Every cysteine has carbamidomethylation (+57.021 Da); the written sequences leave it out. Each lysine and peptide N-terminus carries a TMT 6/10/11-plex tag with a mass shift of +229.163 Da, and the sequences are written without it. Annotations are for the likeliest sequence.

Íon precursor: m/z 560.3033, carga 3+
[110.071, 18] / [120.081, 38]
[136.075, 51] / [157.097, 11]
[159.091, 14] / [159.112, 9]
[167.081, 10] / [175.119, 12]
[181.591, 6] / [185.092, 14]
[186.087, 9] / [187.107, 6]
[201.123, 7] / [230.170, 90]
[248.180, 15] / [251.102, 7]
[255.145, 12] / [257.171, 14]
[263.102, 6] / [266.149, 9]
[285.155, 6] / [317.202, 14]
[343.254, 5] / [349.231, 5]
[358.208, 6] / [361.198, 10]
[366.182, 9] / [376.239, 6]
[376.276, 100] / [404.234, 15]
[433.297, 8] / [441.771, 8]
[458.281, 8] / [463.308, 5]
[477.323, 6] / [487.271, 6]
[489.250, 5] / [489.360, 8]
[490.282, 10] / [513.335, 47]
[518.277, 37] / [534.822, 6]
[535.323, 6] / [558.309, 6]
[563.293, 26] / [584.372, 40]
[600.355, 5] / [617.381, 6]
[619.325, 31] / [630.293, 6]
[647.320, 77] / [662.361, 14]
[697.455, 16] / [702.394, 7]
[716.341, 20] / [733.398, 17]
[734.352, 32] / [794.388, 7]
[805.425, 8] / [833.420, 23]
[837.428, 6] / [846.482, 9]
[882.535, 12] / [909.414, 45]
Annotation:
175.12  y1
563.29  y5
662.36  y6
733.40  y7
846.48  y8
317.20  b1
647.32  b4
734.35  b5
833.42  b6
255.15  y2-NH3
489.25  y4-NH3
630.29  b4-NH3
716.34  b5-H2O
619.33  a4
805.43  a6
120.08  imm(F)
230.17  tag ion
Possible sequences:
- STNDSVLAVGFSPR | secure, 99%
Chemical formula: C70[13C]4H120N19[15N]O24
Theoretical neutral mass: 1677.8889 Da
Mass error: -0.5 ppm
Bonds covered: 8 of 13
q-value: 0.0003
Measured neutral mass: 1677.888 Da

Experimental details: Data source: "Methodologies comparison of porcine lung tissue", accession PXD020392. Taxon: Sus scrofa domesticus. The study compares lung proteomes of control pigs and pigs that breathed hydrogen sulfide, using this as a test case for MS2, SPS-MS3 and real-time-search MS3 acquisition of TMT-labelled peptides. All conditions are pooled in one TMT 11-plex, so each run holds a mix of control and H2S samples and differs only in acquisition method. The sample: material: lung tissue; tmt mix: control and hydrogen sulfide inhalation lung samples; fraction: fraction 4. The proteins had been digested by trypsin. Instrument: Orbitrap Fusion Lumos (fragmentation by HCD).